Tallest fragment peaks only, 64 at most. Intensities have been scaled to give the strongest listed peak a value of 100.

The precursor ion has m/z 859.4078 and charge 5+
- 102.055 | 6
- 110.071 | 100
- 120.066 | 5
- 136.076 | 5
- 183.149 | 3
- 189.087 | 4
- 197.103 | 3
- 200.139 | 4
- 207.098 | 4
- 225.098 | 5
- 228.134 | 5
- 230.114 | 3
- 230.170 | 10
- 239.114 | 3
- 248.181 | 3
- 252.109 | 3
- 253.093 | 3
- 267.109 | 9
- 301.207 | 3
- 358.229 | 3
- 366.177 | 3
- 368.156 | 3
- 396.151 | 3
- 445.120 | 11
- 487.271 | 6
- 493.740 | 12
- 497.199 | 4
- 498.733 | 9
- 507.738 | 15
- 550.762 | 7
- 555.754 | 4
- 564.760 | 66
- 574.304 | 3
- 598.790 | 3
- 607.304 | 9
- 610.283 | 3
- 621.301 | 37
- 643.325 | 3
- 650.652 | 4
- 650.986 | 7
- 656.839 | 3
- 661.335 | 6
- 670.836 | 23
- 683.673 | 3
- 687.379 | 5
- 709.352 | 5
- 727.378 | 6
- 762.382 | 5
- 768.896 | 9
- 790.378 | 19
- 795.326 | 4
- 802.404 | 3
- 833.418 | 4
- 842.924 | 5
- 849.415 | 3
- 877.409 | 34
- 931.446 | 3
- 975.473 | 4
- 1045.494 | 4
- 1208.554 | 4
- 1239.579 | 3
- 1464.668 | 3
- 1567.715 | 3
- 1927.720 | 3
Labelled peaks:
y1: 120.066
y2: 207.098
y6: 687.379
y7: 802.404
y8: 931.446
y9: 1045.494
y10: 1208.554
y12: 1464.668
b1: 358.229
b2: 487.271
b3: 574.304
b4: 661.335
b5: 790.378
b6: 877.409
b7++: 507.738
b8++: 564.760
b9++: 621.301
b10++: 670.836
b11++: 727.378
b15++: 975.473
b15+++: 650.652
b16+++: 683.673
b20++: 1239.579
y1-H2O: 102.055
y2-H2O: 189.087
b4-H2O: 643.325
b7-H2O++: 498.733
b8-H2O++: 555.754
b12-H2O++: 768.896
b13-H2O++: 833.418
a5: 762.382
a6: 849.415
int(SH-CO): 197.103
int(NI-CO): 200.139
int(SH): 225.098
int(NI): 228.134
int(TQ): 230.114
int(EH-CO): 239.114
int(HN): 252.109
int(DH): 253.093
int(EH): 267.109
int(HEV): 366.177
int(TEH): 368.156
int(EHE): 396.151
int(TEHE): 497.199
immonium H: 110.071
immonium Y: 136.076
tag ion: 230.170
b15+++ isotope: 650.986
Possible identities:
* (tmt)-QESSESHNIVITEHEVAQDDHLTQQYNEDRNPIST: very high
Mods: a TMT 6/10/11-plex tag on the N-terminus; Chemical formula: C176[13C]4H279N52[15N]O69; Mass error: -0.7 ppm; Share of listed intensity explained: 86%; Cleavages seen: 22 of 34; Precursor neutral mass: 4292.003 Da

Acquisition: Source species: Homo sapiens. Sample conditions: material: seminal plasma. Proteolysis: trypsin. MS2 spectra: HCD, acquired on LTQ Orbitrap Velos.